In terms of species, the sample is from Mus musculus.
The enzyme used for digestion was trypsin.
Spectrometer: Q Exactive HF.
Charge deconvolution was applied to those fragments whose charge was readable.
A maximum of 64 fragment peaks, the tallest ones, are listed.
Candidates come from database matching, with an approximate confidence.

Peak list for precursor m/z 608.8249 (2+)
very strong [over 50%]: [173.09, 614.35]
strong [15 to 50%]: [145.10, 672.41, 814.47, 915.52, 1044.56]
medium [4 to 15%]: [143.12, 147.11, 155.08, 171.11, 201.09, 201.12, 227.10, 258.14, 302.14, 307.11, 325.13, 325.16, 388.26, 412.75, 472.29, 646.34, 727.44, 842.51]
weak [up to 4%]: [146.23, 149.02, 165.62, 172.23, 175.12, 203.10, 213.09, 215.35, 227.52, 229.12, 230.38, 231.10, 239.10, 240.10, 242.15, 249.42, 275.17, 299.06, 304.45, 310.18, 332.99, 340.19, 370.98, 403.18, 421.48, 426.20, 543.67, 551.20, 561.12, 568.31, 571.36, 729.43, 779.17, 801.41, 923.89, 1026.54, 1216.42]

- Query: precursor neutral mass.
  1215.635 Da, found by subtracting 1.00728 from the m/z and multiplying the difference by 2.

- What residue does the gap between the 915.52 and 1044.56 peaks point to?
  A difference of 129.04 is observed; it matches glutamate (E), residue mass 129.04.

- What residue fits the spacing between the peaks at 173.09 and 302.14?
  They sit 129.05 apart, and that matches glutamate (E) (residue mass 129.04).

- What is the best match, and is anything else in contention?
  TAETSLPEIQK (secure)

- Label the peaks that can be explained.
  y5 (614.35); b2 (173.09); a2 (145.10); y8 (915.52); y9 (1044.56); y7 (814.47); y6 (727.44); int(PE) (227.10); b3 (302.14); y2-NH3 (258.14); y3 (388.26); int(SL) (201.12); int(AE) (201.09); b2-H2O (155.08); y1 (147.11); int(ET) (231.10); y2 (275.17); y9-H2O (1026.54); int(LPE) (340.19); int(ET-CO) (203.10); int(ET-H2O) (213.09); b4 (403.18); int(IQ) (242.15)

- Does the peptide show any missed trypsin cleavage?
  None present.